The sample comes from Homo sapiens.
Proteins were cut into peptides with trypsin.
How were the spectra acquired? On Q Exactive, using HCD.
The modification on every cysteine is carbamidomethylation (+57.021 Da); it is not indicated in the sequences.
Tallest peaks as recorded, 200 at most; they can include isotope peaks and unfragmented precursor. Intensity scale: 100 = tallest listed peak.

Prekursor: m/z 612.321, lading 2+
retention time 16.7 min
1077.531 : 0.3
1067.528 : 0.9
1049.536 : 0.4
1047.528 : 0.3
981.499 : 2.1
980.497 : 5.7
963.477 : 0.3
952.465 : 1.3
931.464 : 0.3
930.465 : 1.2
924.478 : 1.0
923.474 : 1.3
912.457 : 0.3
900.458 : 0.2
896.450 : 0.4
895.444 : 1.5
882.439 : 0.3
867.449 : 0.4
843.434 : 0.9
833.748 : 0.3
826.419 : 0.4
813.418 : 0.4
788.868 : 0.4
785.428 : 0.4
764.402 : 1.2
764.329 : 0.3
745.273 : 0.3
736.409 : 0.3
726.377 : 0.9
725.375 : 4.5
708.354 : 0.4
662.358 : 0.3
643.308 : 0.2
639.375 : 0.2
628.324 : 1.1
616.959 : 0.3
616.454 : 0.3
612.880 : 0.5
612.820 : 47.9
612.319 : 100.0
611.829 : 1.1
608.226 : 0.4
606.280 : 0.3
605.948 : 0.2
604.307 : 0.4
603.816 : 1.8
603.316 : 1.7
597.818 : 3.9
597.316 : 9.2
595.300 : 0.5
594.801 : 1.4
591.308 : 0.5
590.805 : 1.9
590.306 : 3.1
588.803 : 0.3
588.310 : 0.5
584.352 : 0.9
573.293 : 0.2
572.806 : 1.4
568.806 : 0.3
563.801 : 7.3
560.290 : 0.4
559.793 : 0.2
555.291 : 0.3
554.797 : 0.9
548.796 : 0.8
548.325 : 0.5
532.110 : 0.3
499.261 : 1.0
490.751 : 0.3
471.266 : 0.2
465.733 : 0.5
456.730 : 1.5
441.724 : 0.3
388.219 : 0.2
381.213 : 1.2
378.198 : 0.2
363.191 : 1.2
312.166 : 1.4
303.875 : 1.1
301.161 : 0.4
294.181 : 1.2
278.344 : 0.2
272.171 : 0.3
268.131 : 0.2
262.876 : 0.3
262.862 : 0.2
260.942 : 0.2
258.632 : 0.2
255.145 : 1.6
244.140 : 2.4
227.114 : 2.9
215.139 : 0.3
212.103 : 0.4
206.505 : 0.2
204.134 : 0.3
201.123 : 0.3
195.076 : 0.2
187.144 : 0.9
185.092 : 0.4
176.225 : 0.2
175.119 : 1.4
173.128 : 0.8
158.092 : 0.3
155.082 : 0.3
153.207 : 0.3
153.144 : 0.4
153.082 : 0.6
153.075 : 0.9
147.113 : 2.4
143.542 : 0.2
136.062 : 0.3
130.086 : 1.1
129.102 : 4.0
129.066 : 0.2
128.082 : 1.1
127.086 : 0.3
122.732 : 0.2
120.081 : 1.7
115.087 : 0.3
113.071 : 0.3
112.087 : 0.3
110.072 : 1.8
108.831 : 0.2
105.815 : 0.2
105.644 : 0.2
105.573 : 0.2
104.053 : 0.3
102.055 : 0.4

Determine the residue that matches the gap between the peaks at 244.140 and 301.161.
gap=57.021; residue=glycine (G); residue mass=57.021

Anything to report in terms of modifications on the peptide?
No, none to report.

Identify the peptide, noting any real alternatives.
1) SRGPTPPAMGPR, very strong

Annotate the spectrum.
imm. M	104.053
imm. R-NH3	112.087
y1-NH3+	158.092
y1+	175.119
b2-NH3+	227.114
b2+	244.140
y2-NH3+	255.145
y2+	272.171
b3+	301.161
y3-NH3+	312.166
y7++	363.191
a5+	471.266
y10++	490.751
b5+	499.261
y11-H2O++	559.793
y11-NH3++	560.290
y11++	568.806
p-H2O++	603.316
p-H2O++ 13C	603.816
p++	612.319
p++ 13C	612.820
y6+	628.324
y7-NH3+	708.354
y7+	725.375
y7+ 13C	726.377
a8+	736.409
b8+	764.402
y8+	826.419
a9+	867.449
b9+	895.444
b9+ 13C	896.450
y9+	923.474
y9+ 13C	924.478
b10+	952.465
y10-NH3+	963.477
y10+	980.497
y10+ 13C	981.499

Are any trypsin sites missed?
The enzyme failed to cut after R2, giving a count of 1.